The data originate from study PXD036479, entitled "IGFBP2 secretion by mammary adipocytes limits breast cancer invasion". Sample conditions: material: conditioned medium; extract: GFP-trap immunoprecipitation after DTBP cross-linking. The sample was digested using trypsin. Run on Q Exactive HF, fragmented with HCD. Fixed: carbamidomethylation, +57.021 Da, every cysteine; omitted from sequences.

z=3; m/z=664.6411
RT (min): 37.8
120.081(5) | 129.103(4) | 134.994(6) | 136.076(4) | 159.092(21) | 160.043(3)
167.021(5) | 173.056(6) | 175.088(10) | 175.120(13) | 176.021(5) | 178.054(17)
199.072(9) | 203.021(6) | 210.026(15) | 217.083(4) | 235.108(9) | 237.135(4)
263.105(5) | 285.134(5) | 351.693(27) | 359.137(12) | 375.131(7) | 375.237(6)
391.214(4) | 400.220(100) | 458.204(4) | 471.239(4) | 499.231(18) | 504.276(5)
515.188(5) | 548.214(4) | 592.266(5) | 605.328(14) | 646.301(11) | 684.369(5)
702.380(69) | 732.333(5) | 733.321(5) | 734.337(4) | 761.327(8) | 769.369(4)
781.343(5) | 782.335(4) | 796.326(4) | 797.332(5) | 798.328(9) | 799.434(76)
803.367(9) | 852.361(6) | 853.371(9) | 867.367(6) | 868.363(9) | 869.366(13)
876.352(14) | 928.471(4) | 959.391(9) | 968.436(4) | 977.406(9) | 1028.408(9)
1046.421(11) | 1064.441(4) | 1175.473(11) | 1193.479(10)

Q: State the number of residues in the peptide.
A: Residue count: 17.

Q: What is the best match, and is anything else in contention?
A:
1. DFVHFDDTSEPPTETVR	99%

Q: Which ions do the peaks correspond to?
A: imm(F) (120.081), y1 (175.120), int. DT-H2O (199.072), int. DT (217.083), a2 (235.108), int. VH (237.135), b2 (263.105), int. HF (285.134), y6^2 (351.693), y3 (375.237), y7-H2O^2 (391.214), y7^2 (400.220), a4 (471.239), b4 (499.231), y4 (504.276), int. HFDD (515.188), y5 (605.328), b5 (646.301), y6-H2O (684.369), y6 (702.380), b6 (761.327), y7 (799.434), b7 (876.352), y8 (928.471), b8-H2O (959.391), b8 (977.406), b9-H2O (1046.421), b9 (1064.441), b10-H2O (1175.473), b10 (1193.479)